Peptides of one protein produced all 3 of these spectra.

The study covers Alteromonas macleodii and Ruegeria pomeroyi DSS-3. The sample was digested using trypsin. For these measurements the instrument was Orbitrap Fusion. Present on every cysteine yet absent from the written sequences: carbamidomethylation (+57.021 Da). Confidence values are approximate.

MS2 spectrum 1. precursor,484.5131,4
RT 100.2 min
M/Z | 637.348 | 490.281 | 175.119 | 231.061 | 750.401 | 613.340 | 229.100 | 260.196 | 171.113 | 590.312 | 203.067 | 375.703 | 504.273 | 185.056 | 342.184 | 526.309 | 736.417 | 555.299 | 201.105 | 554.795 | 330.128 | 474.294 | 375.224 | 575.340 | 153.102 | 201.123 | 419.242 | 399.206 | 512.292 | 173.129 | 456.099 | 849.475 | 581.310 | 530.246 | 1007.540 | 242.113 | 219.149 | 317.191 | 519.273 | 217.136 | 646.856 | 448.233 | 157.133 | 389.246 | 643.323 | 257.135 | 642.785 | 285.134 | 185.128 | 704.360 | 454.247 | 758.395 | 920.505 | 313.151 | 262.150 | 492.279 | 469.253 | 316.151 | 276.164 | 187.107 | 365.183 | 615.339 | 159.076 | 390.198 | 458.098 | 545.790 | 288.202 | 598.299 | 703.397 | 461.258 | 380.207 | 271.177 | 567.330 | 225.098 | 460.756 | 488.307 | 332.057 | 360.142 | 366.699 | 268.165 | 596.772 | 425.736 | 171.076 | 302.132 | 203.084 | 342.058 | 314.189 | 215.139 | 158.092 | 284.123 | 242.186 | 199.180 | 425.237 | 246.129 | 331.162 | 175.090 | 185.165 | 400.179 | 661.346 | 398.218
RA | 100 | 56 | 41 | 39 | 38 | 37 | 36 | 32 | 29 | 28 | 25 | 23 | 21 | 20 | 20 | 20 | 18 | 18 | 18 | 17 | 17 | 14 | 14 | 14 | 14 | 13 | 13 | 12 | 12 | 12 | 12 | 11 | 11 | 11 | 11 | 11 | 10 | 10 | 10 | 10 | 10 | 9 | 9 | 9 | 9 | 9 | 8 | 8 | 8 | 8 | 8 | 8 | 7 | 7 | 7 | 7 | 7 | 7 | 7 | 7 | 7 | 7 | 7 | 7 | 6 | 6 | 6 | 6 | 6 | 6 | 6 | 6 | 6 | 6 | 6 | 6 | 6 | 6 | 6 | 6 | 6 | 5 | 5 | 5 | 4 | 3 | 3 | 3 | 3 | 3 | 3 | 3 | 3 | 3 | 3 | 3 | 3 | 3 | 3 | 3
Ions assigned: y1 +R (175.12), y2 +T (276.16), y3 +L (389.25), y4 +H (526.31), y5 +S (613.34), y6 +H (750.40), y6²⁺ (375.70), y7 +V (849.48), y7²⁺ (425.24), y8 +A (920.51), y8²⁺ (460.76), y9 +S (1007.54), y9²⁺ (504.27), y10²⁺ +T (554.80), y11²⁺ +A (590.31), y12²⁺ +L (646.86), y13²⁺ +I (703.40), b2 +VA (171.11), b4 +MP (399.21), b5 +M (530.25), b6 +I (643.32), y1-NH3 (158.09), y6-H2O²⁺ (366.70), y10-H2O²⁺ (545.79), y11-H2O²⁺ (581.31), b2-H2O (153.10), a6 (615.34), int. ATSA (331.16), int. PMI (342.18), int. MPM (360.14), y8²⁺ M+1 (461.26), y10²⁺ M+1 (555.30)
Top candidate: VAMPMILATSAVHSHLTR
ID confidence: confident, 99%

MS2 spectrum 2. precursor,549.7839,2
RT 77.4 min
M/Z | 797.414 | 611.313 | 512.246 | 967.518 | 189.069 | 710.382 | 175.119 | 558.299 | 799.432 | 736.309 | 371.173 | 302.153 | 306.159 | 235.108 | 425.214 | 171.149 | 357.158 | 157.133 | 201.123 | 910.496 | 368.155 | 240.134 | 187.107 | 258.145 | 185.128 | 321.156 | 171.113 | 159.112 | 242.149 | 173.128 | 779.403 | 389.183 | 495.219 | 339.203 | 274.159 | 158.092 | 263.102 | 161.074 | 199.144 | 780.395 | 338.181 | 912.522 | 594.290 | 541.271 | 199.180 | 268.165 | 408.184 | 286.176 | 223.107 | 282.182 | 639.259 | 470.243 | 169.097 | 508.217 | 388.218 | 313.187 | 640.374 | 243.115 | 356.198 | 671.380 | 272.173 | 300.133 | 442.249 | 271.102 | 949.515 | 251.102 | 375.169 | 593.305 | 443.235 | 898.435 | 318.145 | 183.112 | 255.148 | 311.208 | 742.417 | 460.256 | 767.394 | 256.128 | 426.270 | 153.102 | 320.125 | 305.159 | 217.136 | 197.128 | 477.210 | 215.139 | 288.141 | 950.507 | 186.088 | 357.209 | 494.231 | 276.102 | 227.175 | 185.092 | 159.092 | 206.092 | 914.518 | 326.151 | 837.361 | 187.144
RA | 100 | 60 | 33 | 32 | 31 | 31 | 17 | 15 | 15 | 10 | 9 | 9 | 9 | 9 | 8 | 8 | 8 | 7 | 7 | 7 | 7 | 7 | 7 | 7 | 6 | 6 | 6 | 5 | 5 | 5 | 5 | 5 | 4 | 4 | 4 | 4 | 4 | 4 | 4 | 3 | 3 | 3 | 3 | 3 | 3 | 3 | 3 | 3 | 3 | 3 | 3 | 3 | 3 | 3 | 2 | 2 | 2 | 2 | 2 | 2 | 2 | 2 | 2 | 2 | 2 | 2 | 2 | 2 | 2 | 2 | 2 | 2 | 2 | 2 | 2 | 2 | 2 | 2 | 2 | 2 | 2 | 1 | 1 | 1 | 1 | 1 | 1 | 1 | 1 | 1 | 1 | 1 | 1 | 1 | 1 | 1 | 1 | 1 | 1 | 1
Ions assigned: y1 +R (175.12), y2 +Y (338.18), y3 +S (425.21), y4 +S (512.25), y5 +V (611.31), y5²⁺ (306.16), y6 +V (710.38), y7 +S (797.41), y8 +I (910.50), y9 +G (967.52), b2 +MG (189.07), b3 +I (302.15), b4 +S (389.18), y1-NH3 (158.09), y2-NH3 (321.16), y3-NH3 (408.18), y4-H2O (494.23), y4-NH3 (495.22), y5-H2O (593.31), y5-NH3 (594.29), y7-H2O (779.40), y9-H2O (949.52), b4-H2O (371.17), b5-H2O (470.24), a2 (161.07), a3 (274.16), precursor-NH3²⁺ (541.27), int. SV-CO (159.11), int. SV-H2O (169.10), int. GI (171.11), int. VV-CO (171.15), int. IS-CO (173.13), int. IS-H2O (183.11), int. SV (187.11), int. VV (199.14), int. IS (201.12), int. SY-CO (223.11), int. GIS-H2O (240.13), int. SY (251.10), int. GIS (258.15), int. SVV-H2O (268.17), int. SVV (286.18), int. GISV (357.21)
Top candidate: MGISVVSSYR
ID confidence: confident, 99%

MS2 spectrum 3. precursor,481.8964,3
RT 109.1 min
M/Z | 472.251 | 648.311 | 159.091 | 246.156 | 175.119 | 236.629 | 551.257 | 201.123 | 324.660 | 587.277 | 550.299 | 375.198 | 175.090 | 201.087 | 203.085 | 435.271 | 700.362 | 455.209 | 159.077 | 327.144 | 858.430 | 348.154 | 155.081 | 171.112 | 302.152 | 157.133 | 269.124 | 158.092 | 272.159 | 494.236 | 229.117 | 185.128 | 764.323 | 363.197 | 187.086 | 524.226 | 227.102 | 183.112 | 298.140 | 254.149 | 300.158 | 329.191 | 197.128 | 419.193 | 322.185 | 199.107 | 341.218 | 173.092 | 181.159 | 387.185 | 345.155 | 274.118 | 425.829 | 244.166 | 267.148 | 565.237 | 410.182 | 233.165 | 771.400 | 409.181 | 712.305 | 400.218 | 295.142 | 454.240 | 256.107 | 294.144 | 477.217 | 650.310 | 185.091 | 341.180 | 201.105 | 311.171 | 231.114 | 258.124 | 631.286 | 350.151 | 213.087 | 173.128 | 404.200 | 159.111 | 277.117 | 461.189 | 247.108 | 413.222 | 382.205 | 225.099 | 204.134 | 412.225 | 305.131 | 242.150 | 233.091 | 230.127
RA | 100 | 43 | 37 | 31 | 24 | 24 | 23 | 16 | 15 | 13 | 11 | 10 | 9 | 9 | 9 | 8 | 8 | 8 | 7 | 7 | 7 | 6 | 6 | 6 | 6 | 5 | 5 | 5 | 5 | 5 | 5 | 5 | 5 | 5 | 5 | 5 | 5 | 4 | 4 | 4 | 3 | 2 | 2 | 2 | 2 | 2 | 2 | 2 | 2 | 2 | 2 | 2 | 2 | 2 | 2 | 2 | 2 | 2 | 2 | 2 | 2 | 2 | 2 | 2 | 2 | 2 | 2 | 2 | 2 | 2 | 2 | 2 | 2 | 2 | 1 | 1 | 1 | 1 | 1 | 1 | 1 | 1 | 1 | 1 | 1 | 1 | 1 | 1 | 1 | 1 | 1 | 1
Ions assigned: y1 +R (175.12), y3 +TS (363.20), y4 +M (494.24), y5 +G (551.26), y6 +P (648.31), y6²⁺ (324.66), b2 +AM (203.09), b3 +V (302.15), y1-NH3 (158.09), y4-NH3 (477.22), b6-H2O (631.29), a2 (175.09), int. AEF (348.15)
Top candidate: AMVAEFFPGMTSR
ID confidence: confident, 99%
Further peaks fit a co-eluting peptide: GAWSAISALDPEAR (3+), giving y2 (246.16), y3 (375.20), y4 (472.25), y5 (587.28), y6 (700.36), y7 (771.40), y8 (858.43)

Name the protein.
Glutamate synthase [NADPH] large chain (gltB, Q5LLZ6, Ruegeria pomeroyi).